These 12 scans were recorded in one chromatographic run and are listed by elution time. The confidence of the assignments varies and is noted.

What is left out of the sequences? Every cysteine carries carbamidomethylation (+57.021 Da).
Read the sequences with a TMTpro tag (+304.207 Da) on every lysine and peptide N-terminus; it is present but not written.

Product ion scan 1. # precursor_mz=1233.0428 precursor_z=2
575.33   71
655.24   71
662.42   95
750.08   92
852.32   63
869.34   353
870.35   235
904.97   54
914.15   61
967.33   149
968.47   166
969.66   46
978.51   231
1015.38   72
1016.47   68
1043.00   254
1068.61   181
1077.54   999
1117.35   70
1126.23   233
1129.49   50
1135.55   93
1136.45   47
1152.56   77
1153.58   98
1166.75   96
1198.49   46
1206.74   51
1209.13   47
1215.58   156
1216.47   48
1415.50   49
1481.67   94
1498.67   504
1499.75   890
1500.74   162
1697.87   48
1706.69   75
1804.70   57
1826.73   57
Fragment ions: 967.33 y8 | 1706.69 y15 | 575.33 b3 | 662.42 b4 | 1015.38 b7 | 1152.56 b8 | 1498.67 b12 | 750.08 b12^2 | 1126.23 b18^2 | 852.32 y7-H2O | 869.34 y8-H3PO4 | 1215.58 y12-H3PO4 | 1135.55 b8-NH3 | 1481.67 b12-NH3 | 1136.45 b8-NH3+i | 1216.47 y12-H3PO4+i
Putative peptide: AAQSPQQHSSGDPTEEES[+79.9663]PV, probability 85% or AAQSPQQHSSGDPT[+79.9663]EEESPV, probability 5%
Bond coverage: 7 of 19; Residues whose order the peaks leave open: A1-Q3, S9-D12, P13-S18, P19-V20

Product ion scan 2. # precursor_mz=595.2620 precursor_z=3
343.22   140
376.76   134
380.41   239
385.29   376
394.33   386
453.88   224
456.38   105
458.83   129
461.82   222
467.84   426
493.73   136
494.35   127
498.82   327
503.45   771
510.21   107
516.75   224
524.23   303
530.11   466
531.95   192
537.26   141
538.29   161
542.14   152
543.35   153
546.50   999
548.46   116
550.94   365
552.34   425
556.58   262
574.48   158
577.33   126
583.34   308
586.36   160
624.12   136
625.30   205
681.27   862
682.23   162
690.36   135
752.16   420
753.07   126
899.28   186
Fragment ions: 343.22 y3 | 510.21 y4 | 624.12 y5 | 681.27 y6 | 752.16 y7 | 376.76 y7^2 | 899.28 y8 | 498.82 y9^2 | 516.75 b7^2 | 552.34 b8^2 | 583.34 y6-H3PO4 | 467.84 b7-H3PO4^2 | 503.45 b8-H3PO4^2 | 543.35 b8-H2O^2 | 531.95 b9-H3PO4^2 | 682.23 y6+i | 753.07 y7+i
Putative peptide: TGTGS[+79.9663]PFAGNS[+79.9663]PAR, probability 60% or T[+79.9663]GTGSPFAGNS[+79.9663]PAR, probability 30% or TGT[+79.9663]GSPFAGNS[+79.9663]PAR, probability 10%

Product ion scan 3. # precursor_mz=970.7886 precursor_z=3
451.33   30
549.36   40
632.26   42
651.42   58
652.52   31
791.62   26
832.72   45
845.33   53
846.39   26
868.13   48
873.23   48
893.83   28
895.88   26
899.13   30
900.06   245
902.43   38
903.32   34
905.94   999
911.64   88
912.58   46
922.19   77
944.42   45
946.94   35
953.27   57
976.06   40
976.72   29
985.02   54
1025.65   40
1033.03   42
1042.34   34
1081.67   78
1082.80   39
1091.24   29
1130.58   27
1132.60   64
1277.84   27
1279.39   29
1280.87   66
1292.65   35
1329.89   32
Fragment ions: 451.33 y1 | 651.42 y3 | 1091.24 y13^2 | 549.36 b2 | 845.33 b4 | 868.13 b9^2 | 1130.58 b13^2 | 791.62 y9-H3PO4^2 | 1042.34 y13-H3PO4^2 | 1132.60 y14-H3PO4^2 | 632.26 b3-H3PO4 | 902.43 b10-H3PO4^2 | 1081.67 b13-H3PO4^2 | 652.52 y3+i | 846.39 b4+i
Putative peptide: EDT[+79.9663]DQEEKAS[+79.9663]NEDVTK, probability 95%
Bond coverage: 6 of 15; Residues whose order the peaks leave open: E1-D2, Q5-A9, S10-D13, V14-T15

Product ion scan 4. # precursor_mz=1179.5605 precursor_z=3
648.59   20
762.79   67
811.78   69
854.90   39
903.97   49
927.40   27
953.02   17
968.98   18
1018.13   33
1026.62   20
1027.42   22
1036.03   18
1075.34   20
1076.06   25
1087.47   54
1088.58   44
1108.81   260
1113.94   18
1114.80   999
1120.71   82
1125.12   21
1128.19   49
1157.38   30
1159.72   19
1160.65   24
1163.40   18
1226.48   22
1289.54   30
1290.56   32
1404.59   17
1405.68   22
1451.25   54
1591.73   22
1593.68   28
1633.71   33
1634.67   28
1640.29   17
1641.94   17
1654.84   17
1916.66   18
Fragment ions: 927.40 y5 | 1087.47 y6 | 1289.54 y8 | 1404.59 y9 | 1633.71 y11 | 648.59 b4-H3PO4^2 | 762.79 b6-H3PO4^2 | 903.97 b8-H3PO4^2 | 1018.13 b10-H3PO4^2 | 1075.34 b11-H3PO4^2 | 1088.58 y6+i | 1634.67 y11+i
Putative peptide: KKGS[+79.9663]LDS[+79.9663]DNDDSDCPYSEK, probability 90%
Bond coverage: 5 of 18; Residues whose order the peaks leave open: K1-D8, N9-D10, S12-D13, P15-K19

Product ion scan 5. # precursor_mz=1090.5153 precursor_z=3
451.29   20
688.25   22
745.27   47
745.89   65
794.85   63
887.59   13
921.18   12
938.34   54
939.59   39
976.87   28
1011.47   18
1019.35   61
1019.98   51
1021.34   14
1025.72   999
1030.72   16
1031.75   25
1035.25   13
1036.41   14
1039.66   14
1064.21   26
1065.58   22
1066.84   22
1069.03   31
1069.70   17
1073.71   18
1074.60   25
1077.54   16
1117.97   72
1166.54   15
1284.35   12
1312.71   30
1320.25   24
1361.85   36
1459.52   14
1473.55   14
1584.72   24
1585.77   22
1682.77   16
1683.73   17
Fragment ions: 938.34 y6 | 1682.77 y12 | 1025.72 b13^2 | 1584.72 y12-H3PO4 | 688.25 b8-H3PO4^2 | 745.89 b9-H3PO4^2 | 976.87 b13-H3PO4^2 | 1117.97 b15-H3PO4^2 | 1585.77 y12-H3PO4+i | 1683.73 y12+i
Putative peptide: ASAPEKLS[+79.9663]DGEYIS[+79.9663]DGEEGDK, probability 35% or AS[+79.9663]APEKLSDGEYIS[+79.9663]DGEEGDK, probability 25% or ASAPEKLS[+79.9663]DGEY[+79.9663]ISDGEEGDK, probability 15% or AS[+79.9663]APEKLSDGEY[+79.9663]ISDGEEGDK, probability 5% or other, probability 20%

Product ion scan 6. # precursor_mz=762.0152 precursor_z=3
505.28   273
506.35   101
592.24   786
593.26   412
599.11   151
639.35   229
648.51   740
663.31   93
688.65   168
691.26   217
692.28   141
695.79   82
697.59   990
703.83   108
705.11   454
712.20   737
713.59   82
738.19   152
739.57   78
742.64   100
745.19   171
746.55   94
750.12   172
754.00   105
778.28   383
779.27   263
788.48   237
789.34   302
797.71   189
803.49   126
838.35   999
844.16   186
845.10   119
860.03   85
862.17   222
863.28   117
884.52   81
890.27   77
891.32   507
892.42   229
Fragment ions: 505.28 y4 | 592.24 y5 | 691.26 y6 | 778.28 y7 | 891.32 y8 | 663.31 y12^2 | 712.20 y13^2 | 862.17 b5 | 697.59 b10^2 | 754.00 b11^2 | 890.27 b14^2 | 648.51 b10-H3PO4^2 | 705.11 b11-H3PO4^2 | 506.35 y4+i | 863.28 b5+i | 892.42 y8+i
Putative peptide: DSSTS[+79.9663]PGDYVLSVSENSR, probability 45% or DSS[+79.9663]TSPGDYVLSVSENSR, probability 20% or DS[+79.9663]STSPGDYVLSVSENSR, probability 20% or other, probability 15%

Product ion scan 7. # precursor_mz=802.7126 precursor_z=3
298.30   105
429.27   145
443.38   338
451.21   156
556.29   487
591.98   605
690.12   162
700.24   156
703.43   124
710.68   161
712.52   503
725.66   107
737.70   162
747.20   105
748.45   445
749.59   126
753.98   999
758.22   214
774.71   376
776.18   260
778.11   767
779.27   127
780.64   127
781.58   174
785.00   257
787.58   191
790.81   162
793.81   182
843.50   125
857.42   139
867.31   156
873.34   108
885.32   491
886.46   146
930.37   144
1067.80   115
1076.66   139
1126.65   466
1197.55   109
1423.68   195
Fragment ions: 748.45 b4 | 885.32 b5 | 443.38 b5^2 | 556.29 b7^2 | 690.12 b10^2 | 843.50 y8-H3PO4 | 1197.55 y12-H3PO4 | 1423.68 y14-H3PO4 | 867.31 b5-H2O | 1067.80 b18-H3PO4^2 | 857.42 a5 | 591.98 b8^2 or y16^3 | 712.52 y14-H3PO4^2 or y13^2 | 749.59 b4+i | 886.46 b5+i
Putative peptide: ACPDHPEAPVSWSLGGVS[+79.9663]R, probability 50% or ACPDHPEAPVSWS[+79.9663]LGGVSR, probability 45%

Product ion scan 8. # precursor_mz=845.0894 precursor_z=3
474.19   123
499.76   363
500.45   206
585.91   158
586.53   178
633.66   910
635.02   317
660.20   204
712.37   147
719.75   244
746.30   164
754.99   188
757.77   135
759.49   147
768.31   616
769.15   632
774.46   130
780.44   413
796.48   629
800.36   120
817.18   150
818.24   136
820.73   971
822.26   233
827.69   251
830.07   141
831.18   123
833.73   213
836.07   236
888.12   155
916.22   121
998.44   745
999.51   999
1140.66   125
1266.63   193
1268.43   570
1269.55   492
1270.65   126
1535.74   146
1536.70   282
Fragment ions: 474.19 y6 | 998.44 y12 | 499.76 y12^2 | 633.66 y15^2 | 1140.66 b8 | 1268.43 b10 | 635.02 b10^2 | 1535.74 b13 | 768.31 b13^2 | 817.18 b14^2 | 719.75 b13-H3PO4^2 | 759.49 b13-H2O^2 | 796.48 b15-H3PO4^2 | 1269.55 b10+i
Putative peptide: QSGT[+79.9663]PPGMGAPGIPGASIVGGAGGR, probability 60% or QS[+79.9663]GTPPGMGAPGIPGASIVGGAGGR, probability 30%

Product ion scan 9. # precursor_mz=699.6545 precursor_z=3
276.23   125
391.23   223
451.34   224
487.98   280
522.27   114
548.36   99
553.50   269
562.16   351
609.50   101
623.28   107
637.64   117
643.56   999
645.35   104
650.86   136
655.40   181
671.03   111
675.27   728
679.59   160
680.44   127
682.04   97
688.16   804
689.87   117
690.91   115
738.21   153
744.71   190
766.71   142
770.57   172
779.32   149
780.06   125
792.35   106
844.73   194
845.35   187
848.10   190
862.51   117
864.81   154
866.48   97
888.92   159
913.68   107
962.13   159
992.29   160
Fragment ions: 276.23 y2 | 391.23 y3 | 522.27 y4 | 623.28 y5 | 992.29 y8 | 792.35 b4 | 962.13 b14^2 | 645.35 b9-H3PO4^2 | 862.51 b13-H3PO4^2 | 553.50 b7^2 or y9^2
Putative peptide: AETWSLLS[+79.9663]DSTMDTR, probability 65% or AETWSLLSDS[+79.9663]TMDTR, probability 20% or other, probability 15%

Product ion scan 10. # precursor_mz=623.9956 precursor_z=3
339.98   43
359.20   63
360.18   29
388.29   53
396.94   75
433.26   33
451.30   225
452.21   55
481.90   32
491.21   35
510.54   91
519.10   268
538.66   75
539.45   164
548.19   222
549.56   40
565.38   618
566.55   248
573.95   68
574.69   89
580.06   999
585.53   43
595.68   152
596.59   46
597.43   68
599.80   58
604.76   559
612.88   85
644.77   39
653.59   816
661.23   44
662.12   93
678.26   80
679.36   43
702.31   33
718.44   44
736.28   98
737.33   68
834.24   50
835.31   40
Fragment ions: 451.30 y1 | 565.38 y2 | 678.26 y3 | 519.10 y6^2 | 834.24 b4 | 653.59 b8^2 | 736.28 b4-H3PO4 | 604.76 b8-H3PO4^2 | 548.19 y2-NH3 or b7-H3PO4^2 | 452.21 y1+i | 566.55 y2+i | 679.36 y3+i
Putative peptide: QS[+79.9663]SFPFNLNK, probability 50% or QSS[+79.9663]FPFNLNK, probability 45%

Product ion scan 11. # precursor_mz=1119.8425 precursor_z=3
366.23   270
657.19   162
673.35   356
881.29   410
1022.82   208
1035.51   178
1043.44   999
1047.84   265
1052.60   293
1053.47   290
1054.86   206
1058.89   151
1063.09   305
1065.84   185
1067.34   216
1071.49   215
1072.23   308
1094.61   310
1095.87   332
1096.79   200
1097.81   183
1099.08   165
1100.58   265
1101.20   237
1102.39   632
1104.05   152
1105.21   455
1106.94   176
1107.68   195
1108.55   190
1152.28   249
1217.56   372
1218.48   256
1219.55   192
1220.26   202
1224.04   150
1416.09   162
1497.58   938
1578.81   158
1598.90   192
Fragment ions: 1217.56 y11 | 1022.82 y19^2 | 1035.51 b8 | 1497.58 b12 | 1598.90 b13 | 1218.48 y11+i
Putative peptide: AIGSGESET[+79.9663]PPSTPTSQEPSSSGGFEFFR, probability 65% or AIGSGES[+79.9663]ETPPSTPTSQEPSSSGGFEFFR, probability 10% or AIGS[+79.9663]GESETPPSTPTSQEPSSSGGFEFFR, probability 5% or other, probability 20%

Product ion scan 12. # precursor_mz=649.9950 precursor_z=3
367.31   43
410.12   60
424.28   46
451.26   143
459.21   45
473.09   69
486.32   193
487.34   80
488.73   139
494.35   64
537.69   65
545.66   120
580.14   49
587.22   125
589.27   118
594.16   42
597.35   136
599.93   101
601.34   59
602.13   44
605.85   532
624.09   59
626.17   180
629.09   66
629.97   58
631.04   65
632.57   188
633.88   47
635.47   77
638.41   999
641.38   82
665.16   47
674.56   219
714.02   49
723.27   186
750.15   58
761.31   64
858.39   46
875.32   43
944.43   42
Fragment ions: 486.32 y4 | 587.22 y5 | 674.56 y6 | 761.31 y7 | 875.32 y8 | 944.43 b5 | 545.66 b7-H3PO4^2 | 589.27 b8-H3PO4^2 | 632.57 b9-H3PO4^2 or y11^2 | 487.34 y4+i
Putative peptide: VIS[+79.9663]FIENSSTPVDR, probability 99%
Bond coverage: 6 of 13; Residues whose order the peaks leave open: V1-I5, P11-R14

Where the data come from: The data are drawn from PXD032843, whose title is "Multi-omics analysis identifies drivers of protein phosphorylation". In terms of species, the sample is from Mus musculus. Recorded for this sample: strain: Collaborative Cross strains (mixed in multiplex); material: kidney; treatment: fasted 6 hours; extract: Fe-NTA phosphopeptide enrichment; multiplexed samples: male and female mice of 58 Collaborative Cross strains plus pooled reference. Protease: trypsin. Peptides were fragmented with CID. Fragments were measured at unit resolution, so match them within 0.5 m/z.